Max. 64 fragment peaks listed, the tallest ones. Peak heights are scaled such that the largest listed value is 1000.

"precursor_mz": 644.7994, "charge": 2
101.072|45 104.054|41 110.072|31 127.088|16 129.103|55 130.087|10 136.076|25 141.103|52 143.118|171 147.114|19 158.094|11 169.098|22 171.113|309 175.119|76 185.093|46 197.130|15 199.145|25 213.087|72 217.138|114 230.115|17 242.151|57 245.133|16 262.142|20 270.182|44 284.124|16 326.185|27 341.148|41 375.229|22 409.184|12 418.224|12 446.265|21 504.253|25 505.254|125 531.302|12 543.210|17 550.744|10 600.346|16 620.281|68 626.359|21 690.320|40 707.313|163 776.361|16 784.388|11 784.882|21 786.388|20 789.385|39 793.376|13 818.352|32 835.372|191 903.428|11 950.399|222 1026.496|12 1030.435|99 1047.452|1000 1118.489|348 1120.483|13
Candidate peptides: {"AVAPDQSDSGWR": "near certain"}
Modifications: none
Elemental formula: C54H81N17O20
Error: -0.1 ppm
Explained intensity: 80%
Bonds covered: 9 of 11
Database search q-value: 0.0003
Neutral mass: 1287.584 Da
Explained peaks:
  1047.452 y9
  1118.489 y10
  171.113 b2
  950.399 y8
  835.372 y7
  143.118 a2
  707.313 y6
  505.254 y4
  1030.435 y9-17
  175.119 y1
  213.087 PD internal
  620.281 y5
  242.151 b3
  141.103 AP-28 internal
  185.093 PD-28 internal
  101.072 imm. Q
  341.148 PDQ internal
  818.352 y7-17
  169.098 AP internal
  543.210 PDQSD internal
  284.124 APD internal
  409.184 y7-18(2+)
  418.224 y3
  158.094 y1-17
  550.744 y10-18(2+)

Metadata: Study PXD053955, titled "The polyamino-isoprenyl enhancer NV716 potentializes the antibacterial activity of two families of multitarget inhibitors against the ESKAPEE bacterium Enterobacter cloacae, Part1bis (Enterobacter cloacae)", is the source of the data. The sample was obtained from Enterobacter cloacae. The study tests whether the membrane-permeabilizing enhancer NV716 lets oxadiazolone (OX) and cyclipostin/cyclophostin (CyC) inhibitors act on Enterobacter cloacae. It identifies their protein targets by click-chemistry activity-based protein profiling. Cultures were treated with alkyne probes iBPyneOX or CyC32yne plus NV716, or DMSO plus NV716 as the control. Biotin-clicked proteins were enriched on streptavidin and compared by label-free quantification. The sample: strain: ATCC 23355; material: cell lysate; extract: streptavidin enrichment of click-labelled proteins. Protein digestion was performed with trypsin. The instrument was Q Exactive Plus. Fragment peaks have been charge-reduced to 1+ wherever their charge could be determined.